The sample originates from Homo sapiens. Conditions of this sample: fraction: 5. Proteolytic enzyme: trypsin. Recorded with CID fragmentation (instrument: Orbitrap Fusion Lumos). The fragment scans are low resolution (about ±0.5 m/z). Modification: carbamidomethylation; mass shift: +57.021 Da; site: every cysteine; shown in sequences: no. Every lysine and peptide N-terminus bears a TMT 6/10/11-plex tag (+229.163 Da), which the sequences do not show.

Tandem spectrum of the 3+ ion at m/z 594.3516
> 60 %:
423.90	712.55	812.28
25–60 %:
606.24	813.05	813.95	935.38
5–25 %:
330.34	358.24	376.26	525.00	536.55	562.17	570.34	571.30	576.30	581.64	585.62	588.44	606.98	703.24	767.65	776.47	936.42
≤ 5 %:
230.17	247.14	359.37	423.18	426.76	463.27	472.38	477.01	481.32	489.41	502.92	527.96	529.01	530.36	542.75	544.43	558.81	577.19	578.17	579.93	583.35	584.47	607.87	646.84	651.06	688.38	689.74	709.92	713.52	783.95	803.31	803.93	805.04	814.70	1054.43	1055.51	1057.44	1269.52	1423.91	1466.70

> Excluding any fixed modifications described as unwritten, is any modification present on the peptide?
No modification to report.

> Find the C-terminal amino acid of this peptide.
K (lysine).

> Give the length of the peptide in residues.
Number of residues: 9.

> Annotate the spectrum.
a1 = 330.34; y1 = 376.26; y3^2+ = 423.90; y4^2+ = 481.32; y2 = 489.41; y5^2+ = 525.00; b3 = 570.34; b3 isotope = 571.30; prec-H2O^3+ = 588.44; y6^2+ = 606.24; b7^2+ = 646.84; y8^2+ = 712.55; b6 = 935.38; b6 isotope = 936.42; y8 = 1423.91

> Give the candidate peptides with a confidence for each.
QPDYSDKIK (almost certain)

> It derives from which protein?
Serine/threonine-protein phosphatase 1 regulatory subunit 10 (PPP1R10, Q96QC0), residues 603 to 611.

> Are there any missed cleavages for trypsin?
1 left uncut: after K7.